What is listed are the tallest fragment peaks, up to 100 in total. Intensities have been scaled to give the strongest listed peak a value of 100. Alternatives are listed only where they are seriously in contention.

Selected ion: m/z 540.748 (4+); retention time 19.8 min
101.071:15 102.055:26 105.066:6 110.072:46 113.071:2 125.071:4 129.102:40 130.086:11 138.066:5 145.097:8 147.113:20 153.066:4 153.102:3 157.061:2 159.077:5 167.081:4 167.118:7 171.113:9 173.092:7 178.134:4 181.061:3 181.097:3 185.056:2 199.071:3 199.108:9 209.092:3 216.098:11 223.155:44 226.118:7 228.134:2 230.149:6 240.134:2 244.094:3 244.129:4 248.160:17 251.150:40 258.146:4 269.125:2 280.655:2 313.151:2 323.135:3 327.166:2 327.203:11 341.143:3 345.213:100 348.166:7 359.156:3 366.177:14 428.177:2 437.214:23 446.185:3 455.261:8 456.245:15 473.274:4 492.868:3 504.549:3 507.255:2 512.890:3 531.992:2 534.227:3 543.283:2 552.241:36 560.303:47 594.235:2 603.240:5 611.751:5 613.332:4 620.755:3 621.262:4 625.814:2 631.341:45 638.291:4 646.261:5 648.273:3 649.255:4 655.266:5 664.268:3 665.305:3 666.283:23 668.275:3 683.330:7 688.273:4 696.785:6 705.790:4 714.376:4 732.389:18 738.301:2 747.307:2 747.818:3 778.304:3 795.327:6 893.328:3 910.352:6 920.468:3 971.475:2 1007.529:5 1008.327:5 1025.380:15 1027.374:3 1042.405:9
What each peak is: 147.11 (y1 +K); 248.16 (y2 +T); 345.21 (y3 +P); 473.27 (y4 +Q); 560.30 (y5 +S); 280.66 (y5 2+); 631.34 (y6 +A); 732.39 (y7 +T); 920.47 (y9 +ST); 625.81 (y12 2+ +DKS); 683.33 (y13 2+ +D); 251.15 (b2 +HI); 366.18 (b3 +D); 437.21 (b4 +A); 552.24 (b5 +D); 666.28 (b6 +N); 795.33 (b7 +E); 910.35 (b8 +D); 1025.38 (b9 +D); 620.76 (b11 2+ +KS); 664.27 (b12 2+ +S); 534.23 (b15 3+ +TTA); 129.10 (y1-H2O); 130.09 (y1-NH3); 230.15 (y2-H2O); 327.20 (y3-H2O); 455.26 (y4-H2O); 456.25 (y4-NH3); 228.13 (y4-H2O 2+); 543.28 (y5-NH3); 613.33 (y6-H2O); 714.38 (y7-H2O); 348.17 (b3-H2O); 648.27 (b6-H2O); 649.26 (b6-NH3); 778.30 (b7-NH3); 893.33 (b8-NH3); 611.75 (b11-H2O 2+); 655.27 (b12-H2O 2+); 705.79 (b13-H2O 2+); 223.16 (a2); 638.29 (a6); 145.10 (TA-CO internal); 159.08 (AS internal); 171.11 (PT-CO internal); 173.09 (TA internal); 181.10 (PT-H2O internal); 199.11 (PT internal); 216.10 (SQ internal); 226.12 (QP internal); 244.09 (NE internal); 244.13 (DK internal); 313.15 (SQP internal); 327.17 (QPT internal); 359.16 (DDK internal); 446.19 (DDKS internal); 101.07 (immonium Q); 102.06 (immonium E); 110.07 (immonium H); 621.26 (b11 2+ isotope)
Candidate sequences: {"HIDADNEDDKSSTTASQPTK": "secure"}
Modifications: none; Chemical formula: C86H138N26O39; Monoisotopic mass: 2158.9614 Da; Share of listed intensity explained: 85%; Bonds covered: 17 of 19; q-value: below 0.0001; Protein: Uncharacterized protein CG4951 (CG4951, A1A708); Taxon: Drosophila melanogaster; Precursor neutral mass: 2158.963 Da; Order not fixed by the main ion series: H1-I2, K10-S11

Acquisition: Sample source (organism): Drosophila melanogaster. Proteins were cut into peptides with trypsin. Setup: Q Exactive, HCD.